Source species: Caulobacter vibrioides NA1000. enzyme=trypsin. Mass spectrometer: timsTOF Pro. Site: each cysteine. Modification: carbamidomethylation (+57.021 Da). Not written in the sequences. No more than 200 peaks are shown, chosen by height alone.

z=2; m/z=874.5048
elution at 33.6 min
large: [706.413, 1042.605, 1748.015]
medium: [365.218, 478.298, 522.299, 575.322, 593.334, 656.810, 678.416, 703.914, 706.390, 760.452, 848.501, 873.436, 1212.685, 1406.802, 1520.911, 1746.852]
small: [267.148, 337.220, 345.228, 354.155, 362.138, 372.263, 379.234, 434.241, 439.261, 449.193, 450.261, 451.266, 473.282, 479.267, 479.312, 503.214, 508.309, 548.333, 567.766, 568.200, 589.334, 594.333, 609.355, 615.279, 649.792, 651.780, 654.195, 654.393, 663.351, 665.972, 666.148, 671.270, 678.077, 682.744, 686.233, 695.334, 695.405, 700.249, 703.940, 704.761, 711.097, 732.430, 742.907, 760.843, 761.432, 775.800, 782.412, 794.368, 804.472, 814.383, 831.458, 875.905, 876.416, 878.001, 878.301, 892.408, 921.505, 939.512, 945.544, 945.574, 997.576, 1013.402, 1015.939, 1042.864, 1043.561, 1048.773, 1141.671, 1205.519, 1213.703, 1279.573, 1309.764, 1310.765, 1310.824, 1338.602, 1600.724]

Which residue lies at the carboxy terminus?
Lysine, symbol K.

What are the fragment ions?
372.263: y3 | 654.393: y6 | 848.501: y8 | 945.544: y9 | 473.282: y9++ | 1042.605: y10 | 1141.671: y11 | 1309.764: y13 | 1406.802: y14 | 703.914: y14++ | 760.452: y15++ | 439.261: b4 | 706.413: b7 | 997.576: b10 | 831.458: y8-NH3 | 695.405: y14-NH3++ | 589.334: b6-H2O | 678.416: a7 | 1748.015: precursor | 365.218: internal-PPAV | 379.234: internal-LPPA

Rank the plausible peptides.
IDLPPAVPPPPNAPKPK [0.99]

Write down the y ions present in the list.
y3, y6, y8, y9, y10, y11, y13, y14 and y15.

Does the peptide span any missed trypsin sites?
No, none.

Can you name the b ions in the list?
b4, b7 and b10.

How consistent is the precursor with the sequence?
Compared with the calculated m/z (874.5089), the error amounts to -4.7 ppm.